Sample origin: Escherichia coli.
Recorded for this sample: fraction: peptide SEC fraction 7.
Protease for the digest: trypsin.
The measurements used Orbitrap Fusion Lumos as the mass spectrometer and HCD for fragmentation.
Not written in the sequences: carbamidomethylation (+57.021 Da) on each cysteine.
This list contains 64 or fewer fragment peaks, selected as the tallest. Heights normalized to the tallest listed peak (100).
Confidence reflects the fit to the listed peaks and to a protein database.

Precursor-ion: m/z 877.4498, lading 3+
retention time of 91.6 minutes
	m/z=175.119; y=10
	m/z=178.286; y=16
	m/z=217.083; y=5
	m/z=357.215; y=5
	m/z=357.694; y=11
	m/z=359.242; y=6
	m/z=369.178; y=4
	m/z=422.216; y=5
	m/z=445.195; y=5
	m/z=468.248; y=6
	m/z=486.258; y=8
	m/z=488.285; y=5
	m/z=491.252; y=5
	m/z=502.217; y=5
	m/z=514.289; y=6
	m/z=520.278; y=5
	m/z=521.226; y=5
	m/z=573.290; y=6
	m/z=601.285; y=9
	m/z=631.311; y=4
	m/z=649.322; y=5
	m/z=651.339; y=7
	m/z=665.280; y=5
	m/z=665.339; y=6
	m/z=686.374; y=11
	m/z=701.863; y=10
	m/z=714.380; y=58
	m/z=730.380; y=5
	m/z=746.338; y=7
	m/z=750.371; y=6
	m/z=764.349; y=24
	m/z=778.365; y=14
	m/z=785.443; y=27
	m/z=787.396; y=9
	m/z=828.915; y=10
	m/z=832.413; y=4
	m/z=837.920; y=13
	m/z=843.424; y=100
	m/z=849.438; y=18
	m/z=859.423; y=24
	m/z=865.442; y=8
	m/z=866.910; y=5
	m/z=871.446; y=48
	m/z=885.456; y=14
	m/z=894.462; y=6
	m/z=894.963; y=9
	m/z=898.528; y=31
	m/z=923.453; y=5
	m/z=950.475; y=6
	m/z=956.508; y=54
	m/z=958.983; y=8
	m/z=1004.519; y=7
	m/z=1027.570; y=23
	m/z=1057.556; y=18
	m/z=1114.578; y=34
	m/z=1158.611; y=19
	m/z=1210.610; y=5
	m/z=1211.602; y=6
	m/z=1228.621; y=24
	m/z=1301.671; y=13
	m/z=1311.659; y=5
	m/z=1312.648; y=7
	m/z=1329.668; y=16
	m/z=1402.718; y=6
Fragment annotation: no ion series assigned
Suggested sequence: unidentified